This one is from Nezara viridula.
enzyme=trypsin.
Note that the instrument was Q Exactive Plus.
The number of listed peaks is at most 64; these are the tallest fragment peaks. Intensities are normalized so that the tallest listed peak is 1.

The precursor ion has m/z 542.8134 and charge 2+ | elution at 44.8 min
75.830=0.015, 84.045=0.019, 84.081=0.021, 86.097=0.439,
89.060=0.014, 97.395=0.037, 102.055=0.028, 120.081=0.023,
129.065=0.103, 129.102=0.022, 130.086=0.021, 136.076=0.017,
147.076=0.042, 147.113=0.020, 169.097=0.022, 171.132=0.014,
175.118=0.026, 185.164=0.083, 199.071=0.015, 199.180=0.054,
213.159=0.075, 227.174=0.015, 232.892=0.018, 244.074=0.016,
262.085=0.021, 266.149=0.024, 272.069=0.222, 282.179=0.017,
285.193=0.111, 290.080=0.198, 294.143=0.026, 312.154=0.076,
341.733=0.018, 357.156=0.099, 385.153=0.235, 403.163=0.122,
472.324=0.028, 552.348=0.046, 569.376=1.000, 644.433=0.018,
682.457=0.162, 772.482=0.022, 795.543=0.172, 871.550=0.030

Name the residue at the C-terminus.
Arginine, i.e. R.

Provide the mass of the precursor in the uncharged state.
1083.612 Da, i.e. (m/z − 1.00728) × 2.

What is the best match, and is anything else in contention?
{"EC(+57.02)LIPAILR": "confident, 99%"}

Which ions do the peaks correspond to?
y5 at 569.38 | Imm-L/I at 86.10 | b3-18 at 385.15 | b2-18 at 272.07 | b2 at 290.08 | y7 at 795.54 | y6 at 682.46 | b3 at 403.16 | y5^2+ at 285.19 | int(LI-28) at 199.18 | y5-17 at 552.35 | a1 at 102.06 | y4 at 472.32 | y1 at 175.12 | int(PA) at 169.10 | a2 at 262.09 | Imm-E-18 at 84.05 | y6^2+ at 341.73 | int(IPA) at 282.18 | int(LI) at 227.17

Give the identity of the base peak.
The signal at m/z 569.376 corresponds to y5, namely the last 5 residues (PAILR), charge 1+.